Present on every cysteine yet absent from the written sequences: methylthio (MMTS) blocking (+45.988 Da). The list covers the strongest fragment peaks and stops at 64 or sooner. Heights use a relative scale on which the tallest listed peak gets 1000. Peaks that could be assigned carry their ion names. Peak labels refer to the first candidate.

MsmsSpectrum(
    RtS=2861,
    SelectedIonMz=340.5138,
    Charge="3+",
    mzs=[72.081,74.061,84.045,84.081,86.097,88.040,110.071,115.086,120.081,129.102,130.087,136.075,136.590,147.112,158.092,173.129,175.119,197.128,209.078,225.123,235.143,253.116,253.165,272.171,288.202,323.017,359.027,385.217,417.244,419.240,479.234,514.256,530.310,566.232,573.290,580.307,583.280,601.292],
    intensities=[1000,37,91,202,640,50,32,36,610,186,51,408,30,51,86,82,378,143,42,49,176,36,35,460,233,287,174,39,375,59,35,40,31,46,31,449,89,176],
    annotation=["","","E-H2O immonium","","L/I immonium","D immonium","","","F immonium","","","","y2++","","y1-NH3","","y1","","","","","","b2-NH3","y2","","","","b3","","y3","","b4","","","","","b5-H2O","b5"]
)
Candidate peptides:
1. LRDESFPR: 0.99
PTMs: none
Calculated mass: 1018.5196 Da
Source protein: ATP-dependent permease PDR15 (PDR15, Q04182)
Protein positions: 952-959

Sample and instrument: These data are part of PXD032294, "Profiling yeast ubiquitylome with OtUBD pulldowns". organism=Saccharomyces cerevisiae. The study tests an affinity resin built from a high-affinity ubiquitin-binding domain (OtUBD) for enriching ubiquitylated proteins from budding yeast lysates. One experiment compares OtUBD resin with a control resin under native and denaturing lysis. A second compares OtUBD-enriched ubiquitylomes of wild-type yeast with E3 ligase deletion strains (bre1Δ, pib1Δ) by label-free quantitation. The sample: material: whole cell lysate, affinity pulldown eluate; medium: YPD; time: mid-exponential phase. Digestion of the proteins employed trypsin. MS instrument: Q Exactive.